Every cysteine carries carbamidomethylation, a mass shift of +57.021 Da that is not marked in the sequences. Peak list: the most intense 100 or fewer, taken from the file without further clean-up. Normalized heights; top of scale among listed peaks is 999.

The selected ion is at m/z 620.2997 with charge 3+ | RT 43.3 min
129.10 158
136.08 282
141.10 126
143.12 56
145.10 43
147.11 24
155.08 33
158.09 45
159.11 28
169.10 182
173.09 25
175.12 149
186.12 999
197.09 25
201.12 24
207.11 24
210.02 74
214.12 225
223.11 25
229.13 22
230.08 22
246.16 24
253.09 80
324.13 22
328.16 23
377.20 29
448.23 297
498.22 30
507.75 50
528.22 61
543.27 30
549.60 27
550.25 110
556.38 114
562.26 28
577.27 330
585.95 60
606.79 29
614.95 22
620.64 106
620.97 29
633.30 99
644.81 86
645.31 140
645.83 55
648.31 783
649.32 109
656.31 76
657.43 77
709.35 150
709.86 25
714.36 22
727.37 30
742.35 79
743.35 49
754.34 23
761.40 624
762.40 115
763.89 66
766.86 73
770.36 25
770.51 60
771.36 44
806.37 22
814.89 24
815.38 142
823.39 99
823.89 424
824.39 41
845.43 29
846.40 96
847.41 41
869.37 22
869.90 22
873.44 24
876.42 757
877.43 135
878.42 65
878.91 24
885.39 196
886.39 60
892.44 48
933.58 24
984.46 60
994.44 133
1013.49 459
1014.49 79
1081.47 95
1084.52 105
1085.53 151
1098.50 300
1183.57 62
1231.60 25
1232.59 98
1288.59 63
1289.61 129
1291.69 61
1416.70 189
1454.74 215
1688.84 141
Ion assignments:
| m/z | ion |
|---|---|
| 175.12 | y1 |
| 246.16 | y2 |
| 377.20 | y3 |
| 448.23 | y4 |
| 577.27 | y5 |
| 648.31 | y6 |
| 761.40 | y7 |
| 876.42 | y8 |
| 1013.49 | y9 |
| 1084.52 | y10 |
| 1231.60 | y11 |
| 1288.59 | y12 |
| 644.81 | y12^2 |
| 1416.70 | y13 |
| 823.39 | y15^2 |
| 214.12 | b2 |
| 328.16 | b3 |
| 846.40 | b8 |
| 1098.50 | b10 |
| 158.09 | y1-NH3 |
| 229.13 | y2-NH3 |
| 197.09 | b2-NH3 |
| 1081.47 | b10-NH3 |
| 633.30 | b12-NH3^2 |
| 186.12 | a2 |
| 230.08 | ND internal |
| 253.09 | HD internal |
| 324.13 | AHD internal |
| 649.32 | y6 isotope |
| 762.40 | y7 isotope |
| 847.41 | b8 isotope |
| 877.43 | y8 isotope |
| 1014.49 | y9 isotope |
Proposed peptides:
  NVNDKGFAHDIAEAMAR (almost certain, 99%)
Elemental formula: C78H123N25O26S
Precursor mass error: -1.0 ppm
Intensity explained: 57%
Backbone bonds with an ion: 15 of 16
Protein: Uncharacterized protein (SMACR_01553, A0A8S9A366)
Residues: 407-423
Precursor neutral mass: 1857.877 Da
Order taken from the database: N1-V2

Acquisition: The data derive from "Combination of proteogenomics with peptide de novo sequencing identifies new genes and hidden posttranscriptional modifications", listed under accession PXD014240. The sample was taken from Sordaria macrospora. Enzyme: trypsin.